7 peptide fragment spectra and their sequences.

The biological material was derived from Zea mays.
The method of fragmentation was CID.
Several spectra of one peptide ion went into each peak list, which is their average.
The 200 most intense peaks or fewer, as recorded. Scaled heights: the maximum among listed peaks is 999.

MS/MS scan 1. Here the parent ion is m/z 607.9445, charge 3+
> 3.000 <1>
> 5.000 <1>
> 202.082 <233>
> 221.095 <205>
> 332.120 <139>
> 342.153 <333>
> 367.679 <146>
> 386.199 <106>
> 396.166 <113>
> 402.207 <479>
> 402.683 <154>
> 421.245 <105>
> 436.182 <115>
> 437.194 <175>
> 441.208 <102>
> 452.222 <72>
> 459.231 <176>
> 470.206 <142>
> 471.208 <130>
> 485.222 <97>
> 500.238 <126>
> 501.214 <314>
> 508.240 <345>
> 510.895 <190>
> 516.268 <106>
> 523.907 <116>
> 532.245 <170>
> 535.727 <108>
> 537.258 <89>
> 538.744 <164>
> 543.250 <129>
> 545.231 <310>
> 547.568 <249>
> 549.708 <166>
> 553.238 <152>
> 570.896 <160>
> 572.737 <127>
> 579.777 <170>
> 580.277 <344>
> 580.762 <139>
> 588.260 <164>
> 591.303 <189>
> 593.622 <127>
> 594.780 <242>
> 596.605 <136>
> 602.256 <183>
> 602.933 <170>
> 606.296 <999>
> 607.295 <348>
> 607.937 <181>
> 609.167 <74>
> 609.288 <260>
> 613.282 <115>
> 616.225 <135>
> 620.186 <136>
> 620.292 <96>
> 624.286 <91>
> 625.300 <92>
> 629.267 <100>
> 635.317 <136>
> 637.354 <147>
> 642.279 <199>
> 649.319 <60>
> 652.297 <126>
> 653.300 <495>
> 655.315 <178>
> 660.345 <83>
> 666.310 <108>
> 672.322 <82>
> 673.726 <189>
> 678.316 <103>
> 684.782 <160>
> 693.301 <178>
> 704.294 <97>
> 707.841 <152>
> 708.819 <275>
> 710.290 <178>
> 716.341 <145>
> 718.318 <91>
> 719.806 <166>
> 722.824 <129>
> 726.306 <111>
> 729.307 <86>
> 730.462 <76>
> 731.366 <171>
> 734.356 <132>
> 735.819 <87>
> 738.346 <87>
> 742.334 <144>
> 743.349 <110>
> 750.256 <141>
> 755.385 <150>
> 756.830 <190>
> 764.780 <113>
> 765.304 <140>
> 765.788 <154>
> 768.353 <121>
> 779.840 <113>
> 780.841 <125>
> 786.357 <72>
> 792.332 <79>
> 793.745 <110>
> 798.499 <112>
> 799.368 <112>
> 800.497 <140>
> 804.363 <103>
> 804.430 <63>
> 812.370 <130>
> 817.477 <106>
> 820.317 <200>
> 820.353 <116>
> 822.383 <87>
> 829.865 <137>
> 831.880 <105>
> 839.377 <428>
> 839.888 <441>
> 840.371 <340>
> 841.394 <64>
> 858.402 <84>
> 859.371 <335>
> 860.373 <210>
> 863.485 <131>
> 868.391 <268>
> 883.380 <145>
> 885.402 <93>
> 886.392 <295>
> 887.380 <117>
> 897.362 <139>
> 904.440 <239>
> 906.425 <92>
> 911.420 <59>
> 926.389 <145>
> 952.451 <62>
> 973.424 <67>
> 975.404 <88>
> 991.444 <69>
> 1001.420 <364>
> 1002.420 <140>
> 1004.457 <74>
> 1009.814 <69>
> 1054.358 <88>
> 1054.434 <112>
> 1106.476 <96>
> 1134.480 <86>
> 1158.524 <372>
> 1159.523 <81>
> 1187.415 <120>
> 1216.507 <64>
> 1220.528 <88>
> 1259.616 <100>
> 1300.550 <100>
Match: SGGAIHEFSDSQFGHVF (firm)
Explained intensity: 30%; Residues whose order the peaks leave open: S1-G2, A4-I5, H6-E7, H15-F17
Fragment matches:
606.296: y5
402.207: y3
839.888: y15++ isotope
839.377: y15++
1001.420: b10
607.295: y5 isotope
859.371: y16-NH3++
342.153: FGH internal
501.214: b10++
886.392: b9
868.391: b9-H2O
202.082: b3
602.256: precursor-NH3+++
607.937: precursor+++
710.290: y12-NH3++
459.231: y4
402.683: y7-NH3++
367.679: y6++
470.206: QFGH internal
1002.420: b10 isotope
734.356: y6
652.297: b7
820.353: b16-NH3++
799.368: b8
535.727: b11-H2O++
386.199: b5
804.363: y7-NH3
858.402: a9
973.424: a10
1216.507: b12

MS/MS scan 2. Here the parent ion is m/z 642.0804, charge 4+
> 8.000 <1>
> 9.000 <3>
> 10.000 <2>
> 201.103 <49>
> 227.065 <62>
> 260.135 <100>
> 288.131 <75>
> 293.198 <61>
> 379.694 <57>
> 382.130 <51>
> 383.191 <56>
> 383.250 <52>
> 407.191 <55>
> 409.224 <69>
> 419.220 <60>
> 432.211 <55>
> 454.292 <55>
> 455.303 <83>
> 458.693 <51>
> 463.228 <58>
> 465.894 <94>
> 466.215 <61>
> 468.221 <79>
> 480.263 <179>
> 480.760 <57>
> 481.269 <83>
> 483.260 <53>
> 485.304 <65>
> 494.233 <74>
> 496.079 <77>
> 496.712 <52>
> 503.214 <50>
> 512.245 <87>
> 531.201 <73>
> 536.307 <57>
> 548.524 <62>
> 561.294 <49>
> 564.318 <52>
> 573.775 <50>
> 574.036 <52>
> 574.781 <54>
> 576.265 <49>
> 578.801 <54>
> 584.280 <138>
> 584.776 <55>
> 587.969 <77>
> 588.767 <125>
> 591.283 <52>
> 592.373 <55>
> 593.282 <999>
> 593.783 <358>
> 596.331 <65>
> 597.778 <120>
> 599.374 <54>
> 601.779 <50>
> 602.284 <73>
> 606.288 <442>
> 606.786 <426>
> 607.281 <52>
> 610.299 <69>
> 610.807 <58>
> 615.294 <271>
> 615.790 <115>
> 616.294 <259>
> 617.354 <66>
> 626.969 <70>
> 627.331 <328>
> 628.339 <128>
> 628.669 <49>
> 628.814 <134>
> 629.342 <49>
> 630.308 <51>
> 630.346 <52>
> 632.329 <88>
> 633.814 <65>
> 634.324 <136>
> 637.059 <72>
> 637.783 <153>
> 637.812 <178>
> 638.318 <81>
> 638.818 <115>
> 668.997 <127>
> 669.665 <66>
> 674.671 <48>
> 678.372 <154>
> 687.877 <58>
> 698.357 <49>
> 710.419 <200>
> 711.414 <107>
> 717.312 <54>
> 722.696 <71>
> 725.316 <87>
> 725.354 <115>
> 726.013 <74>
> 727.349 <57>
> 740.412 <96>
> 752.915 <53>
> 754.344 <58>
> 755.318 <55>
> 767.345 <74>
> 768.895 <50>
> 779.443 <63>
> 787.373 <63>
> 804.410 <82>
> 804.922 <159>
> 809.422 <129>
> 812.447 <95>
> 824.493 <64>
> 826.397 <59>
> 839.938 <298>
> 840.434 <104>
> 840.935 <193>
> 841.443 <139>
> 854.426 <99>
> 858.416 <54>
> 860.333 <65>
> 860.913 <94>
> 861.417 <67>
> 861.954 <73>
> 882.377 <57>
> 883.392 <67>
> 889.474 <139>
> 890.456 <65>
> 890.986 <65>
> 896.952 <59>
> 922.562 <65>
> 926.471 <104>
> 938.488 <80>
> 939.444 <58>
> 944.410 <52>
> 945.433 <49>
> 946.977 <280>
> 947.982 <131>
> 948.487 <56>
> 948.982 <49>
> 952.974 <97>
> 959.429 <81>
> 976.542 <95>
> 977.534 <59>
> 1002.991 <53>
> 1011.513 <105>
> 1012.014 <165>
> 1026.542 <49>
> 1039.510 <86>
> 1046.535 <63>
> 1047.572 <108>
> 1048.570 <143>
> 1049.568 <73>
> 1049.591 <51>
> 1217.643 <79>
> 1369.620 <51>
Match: QLTW[Oxidation]QDVAAYRPPPDALFAHPR (good)
Explained intensity: 20%; Residues whose order the peaks leave open: Q1-Q5, Y10-R11, D15-A16, H20-R22
Fragment matches:
627.331: y5
839.938: y15++
946.977: y17++
840.935: y15++ 2nd isotope
480.263: y4
637.812: precursor-NH3++++
678.372: y12-H2O++
841.443: y15++ 3rd isotope
889.474: y16++
628.339: y5 isotope
926.471: y8
840.434: y15++ isotope
740.412: y6
481.269: y4 isotope
804.410: y14++
938.488: y17-NH3++
1217.643: y11
409.224: y3
610.299: y5-NH3
463.228: y4-NH3
407.191: PPPD internal
768.895: y13++
629.342: y5 2nd isotope

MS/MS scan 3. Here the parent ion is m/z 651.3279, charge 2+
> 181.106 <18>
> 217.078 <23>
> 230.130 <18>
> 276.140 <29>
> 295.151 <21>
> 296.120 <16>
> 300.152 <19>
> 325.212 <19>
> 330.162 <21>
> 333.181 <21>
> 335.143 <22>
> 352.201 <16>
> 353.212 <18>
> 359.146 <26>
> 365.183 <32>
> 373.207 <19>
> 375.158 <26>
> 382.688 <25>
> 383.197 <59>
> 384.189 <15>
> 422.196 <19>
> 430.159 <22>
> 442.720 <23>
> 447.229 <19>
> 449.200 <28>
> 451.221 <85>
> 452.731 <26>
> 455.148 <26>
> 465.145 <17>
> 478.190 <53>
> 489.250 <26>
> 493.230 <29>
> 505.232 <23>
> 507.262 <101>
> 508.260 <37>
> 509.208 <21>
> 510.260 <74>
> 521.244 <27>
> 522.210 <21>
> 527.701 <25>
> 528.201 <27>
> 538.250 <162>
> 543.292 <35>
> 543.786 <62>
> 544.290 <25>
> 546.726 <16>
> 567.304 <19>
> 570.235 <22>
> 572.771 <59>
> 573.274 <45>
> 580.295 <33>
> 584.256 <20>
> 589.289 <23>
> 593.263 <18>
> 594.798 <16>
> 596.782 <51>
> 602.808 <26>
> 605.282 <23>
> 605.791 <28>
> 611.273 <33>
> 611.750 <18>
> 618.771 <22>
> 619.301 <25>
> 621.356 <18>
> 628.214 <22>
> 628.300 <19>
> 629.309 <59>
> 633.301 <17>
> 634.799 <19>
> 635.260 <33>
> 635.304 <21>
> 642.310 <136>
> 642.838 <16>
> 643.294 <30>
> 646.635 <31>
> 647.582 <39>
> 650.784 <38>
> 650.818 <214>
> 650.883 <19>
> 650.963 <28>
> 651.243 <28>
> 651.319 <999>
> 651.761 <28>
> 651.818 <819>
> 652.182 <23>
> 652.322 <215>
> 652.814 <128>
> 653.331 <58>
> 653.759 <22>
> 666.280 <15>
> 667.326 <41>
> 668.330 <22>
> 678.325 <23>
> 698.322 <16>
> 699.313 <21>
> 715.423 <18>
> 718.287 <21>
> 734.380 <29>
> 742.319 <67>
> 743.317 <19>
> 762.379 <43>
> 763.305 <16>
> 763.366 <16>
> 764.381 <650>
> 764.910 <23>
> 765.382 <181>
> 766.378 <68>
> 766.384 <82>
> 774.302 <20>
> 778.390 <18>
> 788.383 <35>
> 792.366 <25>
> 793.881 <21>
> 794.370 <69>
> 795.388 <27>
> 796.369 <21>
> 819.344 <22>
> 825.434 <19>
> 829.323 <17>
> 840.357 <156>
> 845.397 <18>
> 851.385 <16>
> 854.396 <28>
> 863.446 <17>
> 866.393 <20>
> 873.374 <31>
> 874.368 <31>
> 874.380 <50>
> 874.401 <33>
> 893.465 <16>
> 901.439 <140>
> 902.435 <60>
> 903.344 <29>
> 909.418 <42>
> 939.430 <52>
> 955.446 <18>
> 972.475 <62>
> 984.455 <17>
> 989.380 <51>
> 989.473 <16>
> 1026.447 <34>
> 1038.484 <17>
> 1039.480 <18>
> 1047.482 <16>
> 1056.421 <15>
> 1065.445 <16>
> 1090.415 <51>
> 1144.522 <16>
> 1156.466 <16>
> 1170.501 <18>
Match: TDLAHPSEYIR (firm)
Explained intensity: 53%; Residues whose order the peaks leave open: T1-D2, Y9-R11
Fragment matches:
651.319: precursor++
651.818: precursor++ isotope
764.381: y6
652.322: precursor++ 2nd isotope
765.382: y6 isotope
538.250: b5
901.439: y7
642.310: precursor-H2O++
652.814: precursor++ 3rd isotope
451.221: y7++
766.384: y6 2nd isotope
510.260: a5
766.378: y6 2nd isotope
972.475: y8
902.435: y7 isotope
667.326: y5
543.292: y9++
580.295: y4
382.688: y6++
217.078: b2
668.330: y5 isotope
330.162: b3
635.304: b6
300.152: DLA internal
955.446: y8-NH3
851.385: b8

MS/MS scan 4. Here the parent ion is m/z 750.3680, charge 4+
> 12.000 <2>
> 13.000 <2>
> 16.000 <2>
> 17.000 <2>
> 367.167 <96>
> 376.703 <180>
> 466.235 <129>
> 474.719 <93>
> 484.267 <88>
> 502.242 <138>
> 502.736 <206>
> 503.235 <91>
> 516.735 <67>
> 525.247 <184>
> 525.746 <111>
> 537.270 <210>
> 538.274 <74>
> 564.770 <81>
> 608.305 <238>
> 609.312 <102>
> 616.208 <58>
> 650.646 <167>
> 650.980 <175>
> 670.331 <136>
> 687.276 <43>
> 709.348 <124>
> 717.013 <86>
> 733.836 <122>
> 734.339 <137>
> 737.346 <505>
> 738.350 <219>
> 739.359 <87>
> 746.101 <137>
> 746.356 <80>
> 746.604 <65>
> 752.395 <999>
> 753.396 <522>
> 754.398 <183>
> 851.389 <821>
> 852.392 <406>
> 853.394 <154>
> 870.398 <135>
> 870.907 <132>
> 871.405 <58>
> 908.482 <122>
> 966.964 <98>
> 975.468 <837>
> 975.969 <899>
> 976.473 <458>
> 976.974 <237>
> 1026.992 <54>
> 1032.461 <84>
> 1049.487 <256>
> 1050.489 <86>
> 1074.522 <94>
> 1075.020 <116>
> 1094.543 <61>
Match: SHAAVAAENPTPISSVAN[Deamidated]GEGEGVPGAHTAAK (good)
Explained intensity: 90%; Residues whose order the peaks leave open: S1-A4, P12-I13, S14-V16, A17-E20, G21-E22, G23-V24, P25-K32
Fragment matches:
752.395: y8
975.969: y21++ isotope
975.468: y21++
851.389: b9
753.396: y8 isotope
737.346: b8
976.473: y21++ 2nd isotope
852.392: b9 isotope
1049.487: b11
608.305: b7
976.974: y21++ 3rd isotope
738.350: b8 isotope
537.270: b6
525.247: b11++
754.398: y8 2nd isotope
376.703: y8++
650.980: y21+++ isotope
650.646: y21+++
853.394: b9 2nd isotope
746.101: precursor-NH3++++
734.339: y16++ isotope
870.398: y19++
870.907: y19++ isotope
466.235: b5
709.348: a8
733.836: y16++
908.482: y10
525.746: b11++ isotope
609.312: b7 isotope
367.167: b4
474.719: b10++
484.267: PISSV internal
739.359: b8 2nd isotope
1050.489: b11 isotope
1032.461: b11-NH3
564.770: b12-H2O++
746.356: precursor-NH3++++ isotope
538.274: b6 isotope
516.735: b11-NH3++
746.604: precursor-NH3++++ 2nd isotope
1094.543: y12
871.405: y19++ 2nd isotope

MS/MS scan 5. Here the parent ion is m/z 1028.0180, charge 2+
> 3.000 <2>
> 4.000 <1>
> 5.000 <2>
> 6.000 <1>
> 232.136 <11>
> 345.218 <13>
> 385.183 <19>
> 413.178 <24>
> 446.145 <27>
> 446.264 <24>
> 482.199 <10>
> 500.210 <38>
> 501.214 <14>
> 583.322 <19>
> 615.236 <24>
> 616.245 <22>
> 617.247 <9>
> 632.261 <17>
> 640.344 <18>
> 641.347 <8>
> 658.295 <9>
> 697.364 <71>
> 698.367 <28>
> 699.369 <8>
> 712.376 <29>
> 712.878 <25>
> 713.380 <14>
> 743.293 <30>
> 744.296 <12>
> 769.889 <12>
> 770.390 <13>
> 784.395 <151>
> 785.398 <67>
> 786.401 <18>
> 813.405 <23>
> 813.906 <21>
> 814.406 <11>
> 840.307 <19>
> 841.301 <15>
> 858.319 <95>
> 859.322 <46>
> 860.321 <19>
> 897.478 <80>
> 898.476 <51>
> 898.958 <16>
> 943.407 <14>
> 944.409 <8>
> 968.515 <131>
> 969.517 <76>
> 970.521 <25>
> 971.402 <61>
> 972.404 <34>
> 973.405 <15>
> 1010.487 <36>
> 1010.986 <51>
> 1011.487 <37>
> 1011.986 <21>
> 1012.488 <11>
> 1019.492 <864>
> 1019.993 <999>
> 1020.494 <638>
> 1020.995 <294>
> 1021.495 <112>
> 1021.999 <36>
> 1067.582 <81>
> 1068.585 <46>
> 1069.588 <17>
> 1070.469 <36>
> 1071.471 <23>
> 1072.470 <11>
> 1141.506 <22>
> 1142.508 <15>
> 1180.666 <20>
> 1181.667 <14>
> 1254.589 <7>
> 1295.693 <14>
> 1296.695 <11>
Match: QMGLSDQDIVALSGGHTLGR (firm)
Explained intensity: 91%; Residues whose order the peaks leave open: Q1-L4, G19-R20
Fragment matches:
1019.993: precursor-NH3++ isotope
1019.492: precursor-NH3++
1020.494: precursor-NH3++ 2nd isotope
1020.995: precursor-NH3++ 3rd isotope
784.395: y8
968.515: y10
858.319: b8-NH3
1067.582: y11
897.478: y9
969.517: y10 isotope
697.364: y7
785.398: y8 isotope
971.402: b9-NH3
898.476: y9 isotope
1068.585: y11 isotope
859.322: b8-NH3 isotope
500.210: b5-NH3
1070.469: b10-NH3
972.404: b9-NH3 isotope
743.293: b7-NH3
712.376: y14++
698.367: y7 isotope
446.145: SDQD internal
970.521: y10 2nd isotope
712.878: y14++ isotope
413.178: b4-NH3
446.264: y4
615.236: b6-NH3
813.405: y16++
1071.471: b10-NH3 isotope
1141.506: b11-NH3
813.906: y16++ isotope
1180.666: y12
860.321: b8-NH3 2nd isotope
583.322: y5
640.344: y6
786.401: y8 2nd isotope
1069.588: y11 2nd isotope
632.261: b6
973.405: b9-NH3 2nd isotope
1142.508: b11-NH3 isotope
713.380: y14++ 2nd isotope
501.214: b5-NH3 isotope
1181.667: y12 isotope
1295.693: y13
345.218: y3
770.390: y15++ isotope
744.296: b7-NH3 isotope
769.889: y15++
232.136: y2
1072.470: b10-NH3 2nd isotope
814.406: y16++ 2nd isotope
1296.695: y13 isotope
641.347: y6 isotope
699.369: y7 2nd isotope
1254.589: b12-NH3

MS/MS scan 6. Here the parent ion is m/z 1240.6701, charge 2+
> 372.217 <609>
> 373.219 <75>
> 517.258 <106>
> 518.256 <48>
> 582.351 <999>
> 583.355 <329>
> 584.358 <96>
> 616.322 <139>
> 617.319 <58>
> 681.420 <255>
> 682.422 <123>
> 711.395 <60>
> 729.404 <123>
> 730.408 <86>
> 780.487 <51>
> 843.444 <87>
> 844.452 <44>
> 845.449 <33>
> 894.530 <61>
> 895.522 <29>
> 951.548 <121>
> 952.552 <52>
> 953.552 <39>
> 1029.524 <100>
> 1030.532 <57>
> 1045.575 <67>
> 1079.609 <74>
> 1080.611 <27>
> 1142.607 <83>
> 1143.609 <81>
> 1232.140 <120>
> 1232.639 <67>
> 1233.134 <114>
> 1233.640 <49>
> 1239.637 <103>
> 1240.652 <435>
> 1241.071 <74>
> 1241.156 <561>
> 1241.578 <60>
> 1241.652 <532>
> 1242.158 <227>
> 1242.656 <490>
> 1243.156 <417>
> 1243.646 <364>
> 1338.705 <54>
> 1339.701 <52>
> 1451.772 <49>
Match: TSTQVVLNWLVC[Carbamidomethyl]QGNVVPIPGAK (firm)
Explained intensity: 80%; Residues whose order the peaks leave open: T1-V5, V11-C12, P18-I19, P20-K23
Fragment matches:
582.351: y6
372.217: y4
1241.156: precursor++ isotope
1241.652: precursor++ 2nd isotope
1240.652: precursor++
583.355: y6 isotope
681.420: y7
1242.158: precursor++ 3rd isotope
616.322: b6
682.422: y7 isotope
729.404: b7
951.548: y10
1232.140: precursor-NH3++
1233.134: precursor-NH3++ 2nd isotope
517.258: b5
1029.524: b9
584.358: y6 2nd isotope
843.444: b8
730.408: b7 isotope
1142.607: b10
1143.609: b10 isotope
373.219: y4 isotope
1079.609: y11
1232.639: precursor-NH3++ isotope
894.530: y9
711.395: b7-H2O
617.319: b6 isotope
1030.532: b9 isotope
1338.705: y13
952.552: y10 isotope
1339.701: y13 isotope
780.487: y8
1451.772: y14
1233.640: precursor-NH3++ 3rd isotope
518.256: b5 isotope
844.452: b8 isotope
953.552: y10 2nd isotope
845.449: b8 2nd isotope
895.522: y9 isotope
1080.611: y11 isotope

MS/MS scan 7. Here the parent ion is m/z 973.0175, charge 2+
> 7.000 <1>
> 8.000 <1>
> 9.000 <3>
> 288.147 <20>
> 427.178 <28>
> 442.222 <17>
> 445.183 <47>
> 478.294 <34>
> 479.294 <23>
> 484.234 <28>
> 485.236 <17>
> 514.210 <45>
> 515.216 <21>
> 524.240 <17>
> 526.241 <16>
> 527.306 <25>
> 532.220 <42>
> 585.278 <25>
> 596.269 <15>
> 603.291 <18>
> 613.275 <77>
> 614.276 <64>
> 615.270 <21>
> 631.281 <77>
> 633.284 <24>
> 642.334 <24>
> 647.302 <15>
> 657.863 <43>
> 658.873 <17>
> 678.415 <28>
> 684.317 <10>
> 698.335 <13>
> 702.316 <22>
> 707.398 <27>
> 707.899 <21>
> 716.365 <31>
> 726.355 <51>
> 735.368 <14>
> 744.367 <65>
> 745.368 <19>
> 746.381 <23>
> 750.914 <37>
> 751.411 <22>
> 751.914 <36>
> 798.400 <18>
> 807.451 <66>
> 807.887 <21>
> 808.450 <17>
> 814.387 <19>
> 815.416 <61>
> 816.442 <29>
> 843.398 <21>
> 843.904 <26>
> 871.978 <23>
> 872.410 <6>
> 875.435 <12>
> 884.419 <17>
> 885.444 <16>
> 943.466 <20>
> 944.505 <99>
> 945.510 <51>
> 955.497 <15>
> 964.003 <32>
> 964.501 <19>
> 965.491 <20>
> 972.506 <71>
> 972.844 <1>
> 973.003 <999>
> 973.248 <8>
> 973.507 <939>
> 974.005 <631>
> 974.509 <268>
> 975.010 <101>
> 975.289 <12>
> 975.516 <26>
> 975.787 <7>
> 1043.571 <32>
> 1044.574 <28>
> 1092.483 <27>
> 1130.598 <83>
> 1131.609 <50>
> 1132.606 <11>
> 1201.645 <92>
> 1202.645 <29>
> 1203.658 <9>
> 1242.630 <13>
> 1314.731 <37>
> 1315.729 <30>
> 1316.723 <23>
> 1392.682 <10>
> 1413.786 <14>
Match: SDLESVLASVHETVFAIK (firm)
Explained intensity: 86%; Residues whose order the peaks leave open: S1-D2, L3-E4, T13-V14, I17-K18
Fragment matches:
973.003: precursor++
973.507: precursor++ isotope
974.005: precursor++ 2nd isotope
974.509: precursor++ 3rd isotope
944.505: y8
1201.645: y11
1130.598: y10
613.275: b6-H2O
631.281: b6
807.451: y7
744.367: b7
614.276: b6-H2O isotope
815.416: b8
726.355: b7-H2O
945.510: y8 isotope
1131.609: y10 isotope
445.183: b4
514.210: b5-H2O
657.863: y12++
532.220: b5
750.914: y14++
1314.731: y12
751.914: y14++ 2nd isotope
478.294: y4
964.003: precursor-H2O++
1043.571: y9
716.365: a7
1315.729: y12 isotope
1202.645: y11 isotope
427.178: b4-H2O
678.415: y6
1044.574: y9 isotope
707.398: y13++
843.904: b16++ isotope
479.294: y4 isotope
1316.723: y12 2nd isotope
871.978: y16++
751.411: y14++ isotope
707.899: y13++ isotope
843.398: b16++
515.216: b5-H2O isotope
807.887: b15++
615.270: b6-H2O 2nd isotope
288.147: a3
745.368: b7 isotope
964.501: precursor-H2O++ isotope
603.291: a6
884.419: b9-H2O
808.450: y7 isotope
1413.786: y13
1132.606: y10 2nd isotope
1203.658: y11 2nd isotope